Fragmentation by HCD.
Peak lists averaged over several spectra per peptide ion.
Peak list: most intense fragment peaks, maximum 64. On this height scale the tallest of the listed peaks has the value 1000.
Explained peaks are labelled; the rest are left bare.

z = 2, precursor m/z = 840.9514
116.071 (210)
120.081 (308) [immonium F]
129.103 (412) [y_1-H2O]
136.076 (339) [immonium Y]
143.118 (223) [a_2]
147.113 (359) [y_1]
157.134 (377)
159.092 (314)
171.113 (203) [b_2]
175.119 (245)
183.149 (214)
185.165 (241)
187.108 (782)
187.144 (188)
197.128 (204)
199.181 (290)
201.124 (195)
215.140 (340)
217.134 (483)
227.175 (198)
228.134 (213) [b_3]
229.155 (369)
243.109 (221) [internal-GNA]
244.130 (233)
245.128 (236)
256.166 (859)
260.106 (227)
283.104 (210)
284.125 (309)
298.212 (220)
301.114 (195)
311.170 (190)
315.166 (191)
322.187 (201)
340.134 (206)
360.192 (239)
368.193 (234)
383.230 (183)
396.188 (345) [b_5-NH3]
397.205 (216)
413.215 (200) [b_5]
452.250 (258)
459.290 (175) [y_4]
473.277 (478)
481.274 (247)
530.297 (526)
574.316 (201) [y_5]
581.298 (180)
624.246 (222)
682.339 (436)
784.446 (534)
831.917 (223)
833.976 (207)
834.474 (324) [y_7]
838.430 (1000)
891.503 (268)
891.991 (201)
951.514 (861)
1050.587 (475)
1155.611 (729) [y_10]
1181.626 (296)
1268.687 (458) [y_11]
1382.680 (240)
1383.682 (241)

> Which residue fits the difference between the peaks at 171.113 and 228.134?
They sit 57.021 apart, and that matches glycine (G) (residue mass 57.021).

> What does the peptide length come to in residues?
Length: 16 residues.

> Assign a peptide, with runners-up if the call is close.
GIGNAIGTYFIDLAQK [0.99]

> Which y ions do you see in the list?
y1, y4, y5, y7, y10 and y11.

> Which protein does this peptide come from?
RNA-splicing ligase RtcB (rtcB, P46850), residues 190 to 205.

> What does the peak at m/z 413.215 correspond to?
m/z 413.215 = b_5; the first 5 residues (GIGNA), charge 1+.

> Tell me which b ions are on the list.
b2, b3 and b5.